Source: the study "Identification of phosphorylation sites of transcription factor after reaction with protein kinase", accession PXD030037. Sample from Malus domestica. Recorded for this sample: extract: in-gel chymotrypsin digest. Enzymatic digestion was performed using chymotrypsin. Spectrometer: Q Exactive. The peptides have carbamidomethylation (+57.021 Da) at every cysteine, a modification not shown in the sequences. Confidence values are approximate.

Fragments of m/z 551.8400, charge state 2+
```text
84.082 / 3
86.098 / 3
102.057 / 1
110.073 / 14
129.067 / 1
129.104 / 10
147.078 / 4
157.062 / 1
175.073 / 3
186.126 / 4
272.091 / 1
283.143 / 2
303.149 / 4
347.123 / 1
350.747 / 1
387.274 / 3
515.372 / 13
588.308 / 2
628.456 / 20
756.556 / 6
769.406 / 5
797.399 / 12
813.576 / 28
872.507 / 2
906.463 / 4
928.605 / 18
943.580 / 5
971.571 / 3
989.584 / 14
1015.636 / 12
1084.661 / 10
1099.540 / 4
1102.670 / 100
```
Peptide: SSDGKIKRVL
Confidence in the match: confident
Formula: C47H87N15O15
Calculated monoisotopic mass: 1101.6506 Da
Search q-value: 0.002
From protein: Mitogen-activated protein kinase (DVH24_019945, A0A498I537)
Position in protein: 14-23
Organism: Malus domestica
Precursor neutral mass: 1101.665 Da
Termini: one end was not made by the enzyme
Order taken from the database: none
Annotation:
- imm K-NH3, 84.082
- imm L/I, 86.098
- a2, 147.078
- b2-H2O, 157.062
- b2, 175.073
- b3-H2O, 272.091
- b4, 347.123
- y3, 387.274
- y4, 515.372
- b6, 588.308
- y5, 628.456
- y6, 756.556
- y7, 813.576
- b8, 872.507
- y8, 928.605
- a9, 943.580
- b9, 971.571
- y9, 1015.636
- precursor, 1102.670